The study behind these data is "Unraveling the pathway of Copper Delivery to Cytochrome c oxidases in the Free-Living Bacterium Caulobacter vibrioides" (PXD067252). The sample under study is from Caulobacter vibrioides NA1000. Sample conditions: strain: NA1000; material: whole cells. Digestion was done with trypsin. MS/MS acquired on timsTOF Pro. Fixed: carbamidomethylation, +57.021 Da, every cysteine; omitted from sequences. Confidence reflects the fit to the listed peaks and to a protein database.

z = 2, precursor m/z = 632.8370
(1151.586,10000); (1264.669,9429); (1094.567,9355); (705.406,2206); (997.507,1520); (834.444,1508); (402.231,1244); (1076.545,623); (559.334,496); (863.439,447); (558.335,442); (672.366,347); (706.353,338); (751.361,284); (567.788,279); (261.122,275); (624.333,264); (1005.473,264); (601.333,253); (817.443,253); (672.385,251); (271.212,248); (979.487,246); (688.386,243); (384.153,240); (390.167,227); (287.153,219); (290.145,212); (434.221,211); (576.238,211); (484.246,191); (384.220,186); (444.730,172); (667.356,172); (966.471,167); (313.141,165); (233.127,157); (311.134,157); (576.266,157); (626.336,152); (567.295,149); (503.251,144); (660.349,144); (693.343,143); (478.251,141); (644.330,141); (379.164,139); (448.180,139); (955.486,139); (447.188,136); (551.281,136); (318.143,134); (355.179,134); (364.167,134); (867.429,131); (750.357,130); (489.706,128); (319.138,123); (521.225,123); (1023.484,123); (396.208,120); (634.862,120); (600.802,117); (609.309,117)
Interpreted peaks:
  233.127 internal PY-CO
  261.122 internal PY
  318.143 internal GPY
  384.220 y4-H2O
  390.167 internal PYE
  402.231 y4
  447.188 internal GPYE
  558.335 y5
  567.295 y10-H2O(2+)
  567.788 y10-NH3(2+)
  624.333 prec-NH3(2+)
  688.386 y6-NH3
  705.406 y6
  834.444 y7
  863.439 b7
  979.487 y8-H2O
  997.507 y8
  1076.545 y9-H2O
  1094.567 y9
  1151.586 y10
  1264.669 prec
Best match: IGPYEFRPSAK (99%)
Modifications: none
Molecular formula: C59H89N15O16
Theoretical neutral mass: 1263.6612 Da
Backbone bonds with an ion: 7 of 10
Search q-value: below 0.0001
Protein match: Two-component response regulator cenR (cenR, A0A0H3CEJ4)